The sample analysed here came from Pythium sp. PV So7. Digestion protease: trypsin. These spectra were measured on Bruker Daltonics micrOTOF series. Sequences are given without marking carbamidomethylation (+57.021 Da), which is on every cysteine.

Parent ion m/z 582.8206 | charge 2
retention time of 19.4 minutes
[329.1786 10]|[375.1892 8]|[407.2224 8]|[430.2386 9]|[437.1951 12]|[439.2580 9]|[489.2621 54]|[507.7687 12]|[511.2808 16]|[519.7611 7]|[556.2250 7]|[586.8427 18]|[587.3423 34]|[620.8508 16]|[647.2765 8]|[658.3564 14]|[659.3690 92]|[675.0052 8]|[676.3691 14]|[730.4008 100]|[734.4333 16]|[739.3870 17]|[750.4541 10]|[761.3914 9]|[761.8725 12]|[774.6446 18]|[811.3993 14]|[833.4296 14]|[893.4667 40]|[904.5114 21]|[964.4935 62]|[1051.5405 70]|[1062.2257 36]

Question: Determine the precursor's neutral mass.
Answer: 1163.627 Da, found by subtracting 1.00728 from the m/z and multiplying the difference by 2.

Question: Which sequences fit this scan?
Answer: ISAYAGLGGDLK - high, 99%

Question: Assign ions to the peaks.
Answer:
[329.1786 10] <?>|[375.1892 8] <?>|[407.2224 8] <?>|[430.2386 9] <?>|[437.1951 12] <?>|[439.2580 9] <?>|[489.2621 54] <y5+>|[507.7687 12] <?>|[511.2808 16] <?>|[519.7611 7] <?>|[556.2250 7] <?>|[586.8427 18] <?>|[587.3423 34] <?>|[620.8508 16] <?>|[647.2765 8] <?>|[658.3564 14] <b7-H2O+>|[659.3690 92] <y7+>|[675.0052 8] <?>|[676.3691 14] <b7+>|[730.4008 100] <y8+>|[734.4333 16] <?>|[739.3870 17] <?>|[750.4541 10] <?>|[761.3914 9] <?>|[761.8725 12] <?>|[774.6446 18] <?>|[811.3993 14] <?>|[833.4296 14] <?>|[893.4667 40] <y9+>|[904.5114 21] <?>|[964.4935 62] <y10+>|[1051.5405 70] <y11+>|[1062.2257 36] <?>

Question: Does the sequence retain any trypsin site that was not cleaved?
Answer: No missed sites.

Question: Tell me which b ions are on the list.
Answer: b7.

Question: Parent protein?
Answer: Barwin domain-containing protein (P43SY_008146, A0AAD5M1Z9, Pythium insidiosum), residues 52 to 63.

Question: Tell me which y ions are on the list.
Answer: y5, y7, y8, y9, y10 and y11.